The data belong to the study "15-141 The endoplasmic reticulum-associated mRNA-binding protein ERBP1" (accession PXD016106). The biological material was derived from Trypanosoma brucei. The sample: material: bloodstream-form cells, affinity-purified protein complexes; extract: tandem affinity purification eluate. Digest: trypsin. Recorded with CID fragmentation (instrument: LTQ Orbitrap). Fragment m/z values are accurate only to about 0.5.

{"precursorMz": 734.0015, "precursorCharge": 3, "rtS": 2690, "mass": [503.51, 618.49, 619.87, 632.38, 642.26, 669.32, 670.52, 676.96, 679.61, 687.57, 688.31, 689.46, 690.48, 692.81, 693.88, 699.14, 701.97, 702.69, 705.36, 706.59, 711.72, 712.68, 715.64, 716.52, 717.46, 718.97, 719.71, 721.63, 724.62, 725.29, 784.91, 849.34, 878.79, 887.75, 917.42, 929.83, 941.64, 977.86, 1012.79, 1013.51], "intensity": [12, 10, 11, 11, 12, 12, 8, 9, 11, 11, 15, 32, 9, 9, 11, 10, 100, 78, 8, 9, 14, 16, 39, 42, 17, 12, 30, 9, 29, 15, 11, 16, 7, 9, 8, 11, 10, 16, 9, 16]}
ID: ALELYEC[+57.0215]M[+15.9949]TGVDLGEGEAAR
Reliability: 0.90
Mods: carbamidomethylation on C7 and oxidation on M8 | Monoisotopic mass: 2198.9824 Da | Share of listed intensity explained: 15% | Protein match: Kinesin-like protein (Tb10.61.1750, Q388B7) | Location: 246-265 | Protein's organism: Trypanosoma brucei | Measured neutral mass: 2198.983 Da
Ions assigned: y5 = 503.51, y6 = 632.38, y7 = 689.46, y9 = 917.42, y16++ = 887.75, b14++ = 784.91, b19++ = 1013.51, y7 13C = 690.48